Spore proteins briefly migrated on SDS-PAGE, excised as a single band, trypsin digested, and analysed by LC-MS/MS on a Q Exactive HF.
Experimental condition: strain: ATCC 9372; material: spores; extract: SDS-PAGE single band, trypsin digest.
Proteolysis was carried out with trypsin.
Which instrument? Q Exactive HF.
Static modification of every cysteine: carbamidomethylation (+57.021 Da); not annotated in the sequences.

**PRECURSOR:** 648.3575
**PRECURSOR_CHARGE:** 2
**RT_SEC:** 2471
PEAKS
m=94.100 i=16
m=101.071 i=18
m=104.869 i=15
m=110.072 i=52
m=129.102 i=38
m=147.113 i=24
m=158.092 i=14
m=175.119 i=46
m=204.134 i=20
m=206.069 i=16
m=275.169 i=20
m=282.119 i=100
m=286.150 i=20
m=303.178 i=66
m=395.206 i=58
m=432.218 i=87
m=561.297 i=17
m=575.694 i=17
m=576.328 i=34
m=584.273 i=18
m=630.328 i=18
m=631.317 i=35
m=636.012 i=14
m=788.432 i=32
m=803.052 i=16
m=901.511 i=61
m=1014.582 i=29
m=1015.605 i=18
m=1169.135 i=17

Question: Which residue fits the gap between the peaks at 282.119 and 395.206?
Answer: The residue matching the gap of 113.087 is leucine or isoleucine (L/I), residue mass 113.084.

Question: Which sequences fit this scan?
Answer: SGHIINIASQAGK
Match confidence: near certain

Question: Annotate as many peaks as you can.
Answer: {"Imm-Q": 101.071, "Imm-H": 110.072, "y1-H2O": 129.102, "y1": 147.113, "y2": 204.134, "y3": 275.169, "b3": 282.119, "b4": 395.206, "y6": 561.297, "y11²⁺": 576.328, "y8": 788.432, "y9": 901.511, "y10": 1014.582}

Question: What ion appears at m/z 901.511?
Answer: m/z 901.511 = y9; the last 9 residues (INIASQAGK), charge 1+.

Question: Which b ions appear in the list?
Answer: b3 and b4.